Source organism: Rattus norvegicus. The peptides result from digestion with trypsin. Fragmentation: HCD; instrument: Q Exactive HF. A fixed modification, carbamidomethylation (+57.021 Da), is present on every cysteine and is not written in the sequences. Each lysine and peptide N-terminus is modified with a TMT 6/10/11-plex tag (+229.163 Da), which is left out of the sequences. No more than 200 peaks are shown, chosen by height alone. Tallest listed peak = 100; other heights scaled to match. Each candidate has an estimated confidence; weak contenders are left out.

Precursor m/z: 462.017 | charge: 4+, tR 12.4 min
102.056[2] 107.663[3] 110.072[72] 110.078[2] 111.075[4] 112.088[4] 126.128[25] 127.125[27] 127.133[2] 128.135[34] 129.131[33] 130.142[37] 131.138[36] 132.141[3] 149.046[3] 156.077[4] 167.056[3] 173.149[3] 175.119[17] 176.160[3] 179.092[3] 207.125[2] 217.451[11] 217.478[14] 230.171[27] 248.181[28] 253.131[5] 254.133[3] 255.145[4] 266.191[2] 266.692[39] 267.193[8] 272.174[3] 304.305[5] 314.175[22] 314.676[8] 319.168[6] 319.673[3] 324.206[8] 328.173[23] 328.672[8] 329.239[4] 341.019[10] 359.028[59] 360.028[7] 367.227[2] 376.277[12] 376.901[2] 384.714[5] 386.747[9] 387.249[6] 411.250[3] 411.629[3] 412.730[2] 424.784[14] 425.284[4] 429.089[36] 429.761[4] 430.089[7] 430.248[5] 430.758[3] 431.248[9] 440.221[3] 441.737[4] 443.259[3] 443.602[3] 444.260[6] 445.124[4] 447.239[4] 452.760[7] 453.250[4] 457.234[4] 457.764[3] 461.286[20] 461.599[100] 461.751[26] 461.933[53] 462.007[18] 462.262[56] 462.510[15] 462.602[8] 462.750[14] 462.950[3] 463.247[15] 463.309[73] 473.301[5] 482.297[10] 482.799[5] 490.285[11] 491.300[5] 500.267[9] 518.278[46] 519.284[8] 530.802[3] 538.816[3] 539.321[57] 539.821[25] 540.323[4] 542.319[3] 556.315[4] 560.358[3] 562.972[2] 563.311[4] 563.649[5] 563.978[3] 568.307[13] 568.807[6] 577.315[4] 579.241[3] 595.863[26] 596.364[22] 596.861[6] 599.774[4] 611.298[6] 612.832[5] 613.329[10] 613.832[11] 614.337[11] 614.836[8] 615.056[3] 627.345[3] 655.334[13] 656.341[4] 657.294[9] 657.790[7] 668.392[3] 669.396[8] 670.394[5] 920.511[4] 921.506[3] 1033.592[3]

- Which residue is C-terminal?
  Lysine, i.e. K.

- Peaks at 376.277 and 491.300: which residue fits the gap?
  Subtraction gives 115.023, which matches the residue mass of aspartate (D) (115.027).

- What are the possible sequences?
  GSGSHLNDKDK, probability 99%

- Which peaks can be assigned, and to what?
  y1 (376.277), y2 (491.300), y3++ (424.784), y4++ (482.297), y5++ (539.321), y6++ (595.863), y7+++ (443.259), b3 (431.248), b4 (518.278), b5 (655.334), b5++ (328.173), b6++ (384.714), b7++ (441.737), y2-H2O (473.301), y5-NH3++ (530.802), b4-H2O (500.267), b5-H2O++ (319.168), a4 (490.285), a5 (627.345), prec-NH3++++ (457.764), Imm-H (110.072), whole tag (230.171), reporter (126.128), reporter (127.125), reporter (127.133), reporter (128.135), reporter (129.131), reporter (130.142), reporter (131.138), Imm-H isotope (111.075), reporter isotope (132.141), b5-H2O++ isotope (319.673), b5++ isotope (328.672), y3++ isotope (425.284), y4++ isotope (482.799), b4 isotope (519.284), y5++ isotope (539.821), y5++ 2nd isotope (540.323), y6++ isotope (596.364), y6++ 2nd isotope (596.861), b5 isotope (656.341)